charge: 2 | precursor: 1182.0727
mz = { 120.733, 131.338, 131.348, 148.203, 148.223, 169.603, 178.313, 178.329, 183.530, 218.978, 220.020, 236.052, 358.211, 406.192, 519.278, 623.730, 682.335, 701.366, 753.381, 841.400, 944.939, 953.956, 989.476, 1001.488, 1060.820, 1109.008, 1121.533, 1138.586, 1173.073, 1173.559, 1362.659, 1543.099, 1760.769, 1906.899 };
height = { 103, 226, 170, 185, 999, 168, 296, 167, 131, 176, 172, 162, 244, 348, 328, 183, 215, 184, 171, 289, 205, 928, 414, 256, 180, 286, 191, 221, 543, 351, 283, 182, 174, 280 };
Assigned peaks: y4+ 406.192; y5+ 519.278; y6+ 682.335; y7+ 753.381; y11+ 1138.586; y13+ 1362.659; y17+ 1906.899; y17++ 953.956; y18++ 989.476; b7+ 701.366; b9+ 1001.488; b16++ 841.400; b21++ 1109.008; y11-NH3+ 1121.533; y17-H2O++ 944.939; precursor-H2O++ 1173.073; precursor-NH3++ 1173.559
Suggested sequence: ASNIAPFHYSHQGSLAYIGSDK
ID confidence: good
Theoretical neutral mass: 2362.1342 Da
Matched intensity: 58%
Bond coverage: 10 of 21
Neutral mass: 2362.131 Da
Order not fixed by the main ion series: A1-I4, P6-F7, H8-Y9, S10-H11, Q12-L15, G19-D21

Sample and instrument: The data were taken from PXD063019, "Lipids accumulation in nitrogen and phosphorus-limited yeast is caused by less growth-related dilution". Species in the dataset: Yarrowia lipolytica and Rhodotorula toruloides. Conditions of this sample: strain: IFO0880; material: cells; method: label-free data-dependent acquisition, Orbitrap Fusion Lumos. Protease used: trypsin. Acquired with HCD fragmentation.